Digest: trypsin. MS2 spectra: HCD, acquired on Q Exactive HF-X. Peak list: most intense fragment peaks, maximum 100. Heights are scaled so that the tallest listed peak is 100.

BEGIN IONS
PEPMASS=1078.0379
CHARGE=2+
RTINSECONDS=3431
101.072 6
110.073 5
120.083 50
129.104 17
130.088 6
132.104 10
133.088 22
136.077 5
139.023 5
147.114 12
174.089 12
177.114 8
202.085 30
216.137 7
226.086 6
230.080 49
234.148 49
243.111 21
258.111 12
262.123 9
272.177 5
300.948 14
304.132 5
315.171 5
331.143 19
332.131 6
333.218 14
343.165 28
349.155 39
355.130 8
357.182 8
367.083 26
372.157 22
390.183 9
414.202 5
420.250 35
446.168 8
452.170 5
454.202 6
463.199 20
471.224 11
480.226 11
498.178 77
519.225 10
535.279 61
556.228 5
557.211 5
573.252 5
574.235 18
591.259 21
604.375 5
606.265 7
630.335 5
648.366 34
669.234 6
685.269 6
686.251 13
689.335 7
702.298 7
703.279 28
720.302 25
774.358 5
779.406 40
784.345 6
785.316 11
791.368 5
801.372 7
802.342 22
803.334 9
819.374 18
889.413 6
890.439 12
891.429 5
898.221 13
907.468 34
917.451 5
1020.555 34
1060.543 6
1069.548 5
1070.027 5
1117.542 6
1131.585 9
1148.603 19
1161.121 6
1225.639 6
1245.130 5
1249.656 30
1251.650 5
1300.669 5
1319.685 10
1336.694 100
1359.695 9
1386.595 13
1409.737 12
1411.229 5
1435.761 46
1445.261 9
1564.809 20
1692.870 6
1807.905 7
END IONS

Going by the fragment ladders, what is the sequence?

From precursor m/z 1078.0379 and charge 2+, the neutral mass comes to 2154.061 Da.

y ions in order from the C-terminus, measured from water plus a proton (19.018):
y1 147.114: +128.096 = K
y2 234.148: +87.034 = S
y ion 648.366: +414.218 = residues left unassigned
y ion 779.406: +131.040 = M
y ion 907.468: +128.062 = Q
y ion 1020.555: +113.087 = L/I
y ion 1148.603: +128.048 = Q
y ion 1249.656: +101.053 = T
y ion 1336.694: +87.038 = S
y ion 1435.761: +99.067 = V
y ion 1564.809: +129.048 = E
y ion 1692.870: +128.061 = Q
Remaining mass between the last y ion and MH+: 462.20 = residues left unassigned

The b-ion series, read from the N-terminus, with a start of 1.007 (one proton):
b2 202.085: +201.078 = perhaps N + S (order unknown)
b3 349.155: +147.070 = F
b4 463.199: +114.044 = N
b5 591.259: +128.060 = Q
b6 720.302: +129.043 = E
b7 819.374: +99.072 = V

Result: (201.078 Da)FNQEVSTQLQM(414.218 Da)SK, incomplete where a mass is shown. L = Leu or Ile.

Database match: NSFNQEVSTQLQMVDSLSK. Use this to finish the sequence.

The gap of 201.078 is NS, calculated 201.075.
The gap of 414.218 is VDSL, calculated 414.211.
Peptide mass: 2154.026 Da (calculated).

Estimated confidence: confident
Assignments: 147.11 [y1], 234.15 [y2], 648.37 [y6], 779.41 [y7], 907.47 [y8], 1020.56 [y9], 1148.60 [y10], 1249.66 [y11], 1336.69 [y12], 1435.76 [y13], 1564.81 [y14], 1692.87 [y15], 202.09 [b2], 349.16 [b3], 463.20 [b4], 591.26 [b5], 720.30 [b6], 819.37 [b7], 129.10 [y1-H2O], 130.09 [y1-NH3], 216.14 [y2-H2O], 890.44 [y8-NH3], 1131.59 [y10-NH3], 331.14 [b3-H2O], 332.13 [b3-NH3], 446.17 [b4-NH3], 573.25 [b5-H2O], 574.24 [b5-NH3], 702.30 [b6-H2O], 703.28 [b6-NH3], 802.34 [b7-NH3], 174.09 [a2], 243.11 [int NQ], 258.11 [int QE], 262.12 [int FN], 357.18 [int QEV], 372.16 [int NQE], 390.18 [int FNQ], 471.22 [int NQEV], 519.23 [int FNQE], 101.07 [Imm-Q], 120.08 [Imm-F]